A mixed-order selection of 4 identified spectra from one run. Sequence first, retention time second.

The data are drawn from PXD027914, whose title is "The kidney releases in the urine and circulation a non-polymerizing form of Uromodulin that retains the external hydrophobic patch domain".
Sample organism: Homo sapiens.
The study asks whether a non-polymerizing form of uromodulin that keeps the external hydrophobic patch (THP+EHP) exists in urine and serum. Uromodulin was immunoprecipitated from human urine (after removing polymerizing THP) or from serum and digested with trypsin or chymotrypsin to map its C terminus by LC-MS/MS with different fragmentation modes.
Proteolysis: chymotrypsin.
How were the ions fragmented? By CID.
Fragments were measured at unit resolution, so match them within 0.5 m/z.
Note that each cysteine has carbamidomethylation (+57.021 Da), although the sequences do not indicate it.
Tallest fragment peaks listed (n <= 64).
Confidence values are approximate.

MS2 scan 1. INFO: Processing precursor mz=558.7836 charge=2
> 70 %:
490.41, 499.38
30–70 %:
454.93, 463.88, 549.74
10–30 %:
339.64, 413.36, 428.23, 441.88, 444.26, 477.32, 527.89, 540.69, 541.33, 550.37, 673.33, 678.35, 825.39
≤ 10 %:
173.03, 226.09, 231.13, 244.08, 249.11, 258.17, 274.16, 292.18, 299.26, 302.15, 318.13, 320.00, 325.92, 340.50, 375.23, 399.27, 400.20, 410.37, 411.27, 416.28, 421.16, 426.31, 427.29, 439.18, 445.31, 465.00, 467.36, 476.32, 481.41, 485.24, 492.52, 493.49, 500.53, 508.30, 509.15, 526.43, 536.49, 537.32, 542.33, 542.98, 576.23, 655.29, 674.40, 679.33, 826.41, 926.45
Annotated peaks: y3 at 292.18 | y4 at 439.18 | y6 at 673.33 | b2 at 258.17 | b3 at 444.26 | b4 at 541.33 | b5 at 678.35 | b5²⁺ at 339.64 | b6 at 825.39 | b6²⁺ at 413.36 | b7 at 926.45 | b7²⁺ at 463.88 | b8²⁺ at 499.38 | y2-H2O at 173.03 | y3-H2O at 274.16 | y6-H2O at 655.29 | b3-NH3 at 427.29 | b8-H2O²⁺ at 490.41 | a3 at 416.28 | precursor-H2O²⁺ at 549.74 | b3+i at 445.31 | b4+i at 542.33 | y6+i at 674.40 | b5+i at 679.33 | b6+i at 826.41
Plausible peptides:
1. RTWPHFTAT (99%)
Recorded at 30.6 min

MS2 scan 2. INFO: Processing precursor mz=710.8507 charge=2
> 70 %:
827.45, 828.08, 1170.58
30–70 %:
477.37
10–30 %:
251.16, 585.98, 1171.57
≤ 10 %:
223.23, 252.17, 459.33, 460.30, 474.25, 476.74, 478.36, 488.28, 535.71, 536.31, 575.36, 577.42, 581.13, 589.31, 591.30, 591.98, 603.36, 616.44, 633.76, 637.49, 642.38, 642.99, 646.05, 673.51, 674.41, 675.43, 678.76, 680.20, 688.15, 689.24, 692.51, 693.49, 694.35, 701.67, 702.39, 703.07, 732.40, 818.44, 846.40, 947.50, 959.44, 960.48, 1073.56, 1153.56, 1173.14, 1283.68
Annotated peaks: y4 at 474.25 | y5 at 603.36 | y7 at 846.40 | y8 at 959.44 | y10 at 1170.58 | y10²⁺ at 585.98 | y11²⁺ at 642.38 | b2 at 251.16 | b5 at 575.36 | b7 at 818.44 | b8 at 947.50 | b11²⁺ at 673.51 | y10-NH3 at 1153.56 | a2 at 223.23 | y8+i at 960.48 | y10+i at 1171.57
Plausible peptides:
1. HLPNLNEEQRNG (99%)
Recorded at 21.5 min

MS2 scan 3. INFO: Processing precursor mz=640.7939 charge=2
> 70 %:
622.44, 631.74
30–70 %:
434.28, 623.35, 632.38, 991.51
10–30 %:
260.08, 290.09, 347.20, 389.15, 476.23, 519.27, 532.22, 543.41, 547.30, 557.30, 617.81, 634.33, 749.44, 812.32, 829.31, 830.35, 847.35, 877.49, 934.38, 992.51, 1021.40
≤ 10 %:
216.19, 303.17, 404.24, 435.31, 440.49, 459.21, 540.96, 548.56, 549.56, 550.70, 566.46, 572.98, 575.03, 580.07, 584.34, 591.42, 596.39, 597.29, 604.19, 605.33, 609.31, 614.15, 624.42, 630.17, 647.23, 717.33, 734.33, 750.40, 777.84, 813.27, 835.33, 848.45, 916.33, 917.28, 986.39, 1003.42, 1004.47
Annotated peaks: y2 at 260.08 | y3 at 347.20 | y4 at 434.28 | y5 at 547.30 | y6 at 634.33 | y7 at 749.44 | y8 at 877.49 | y9 at 991.51 | b2 at 290.09 | b3 at 404.24 | b4 at 532.22 | b5 at 647.23 | b6 at 734.33 | b7 at 847.35 | b8 at 934.38 | b9 at 1021.40 | b5-NH3 at 630.17 | b6-NH3 at 717.33 | b7-H2O at 829.31 | b7-NH3 at 830.35 | b8-H2O at 916.33 | b8-NH3 at 917.28 | b9-H2O at 1003.42 | precursor-H2O²⁺ at 631.74 | y4+i at 435.31 | y7+i at 750.40 | b7+i at 848.45 | y9+i at 992.51
Plausible peptides:
1. CENQDSISSKL (99%)
Recorded at 28.7 min

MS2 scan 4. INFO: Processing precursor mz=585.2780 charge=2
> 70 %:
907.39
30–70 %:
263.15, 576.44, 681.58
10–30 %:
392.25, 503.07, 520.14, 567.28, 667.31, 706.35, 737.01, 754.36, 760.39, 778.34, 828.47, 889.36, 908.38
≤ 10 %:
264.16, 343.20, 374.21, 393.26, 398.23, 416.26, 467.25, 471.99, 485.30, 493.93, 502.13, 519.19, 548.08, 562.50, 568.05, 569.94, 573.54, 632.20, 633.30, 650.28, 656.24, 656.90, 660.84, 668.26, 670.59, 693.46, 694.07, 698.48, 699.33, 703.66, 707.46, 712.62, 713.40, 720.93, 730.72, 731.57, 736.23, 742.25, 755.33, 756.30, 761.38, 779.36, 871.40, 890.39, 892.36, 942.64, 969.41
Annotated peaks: y2 at 263.15 | y3 at 392.25 | y4 at 520.14 | y5 at 667.31 | y6 at 754.36 | y9 at 969.41 | b5 at 416.26 | b7 at 650.28 | b8 at 778.34 | b9 at 907.39 | y3-H2O at 374.21 | y6-H2O at 736.23 | b5-H2O at 398.23 | b6-H2O at 485.30 | b7-H2O at 632.20 | b8-H2O at 760.39 | b9-H2O at 889.36 | precursor-H2O²⁺ at 576.44 | y3+i at 393.26 | b7-H2O+i at 633.30 | y5+i at 668.26 | y6+i at 755.33 | b8+i at 779.36 | b9+i at 908.38
Plausible peptides:
1. TVGGTSFQEPF (99%)
Recorded at 83.1 min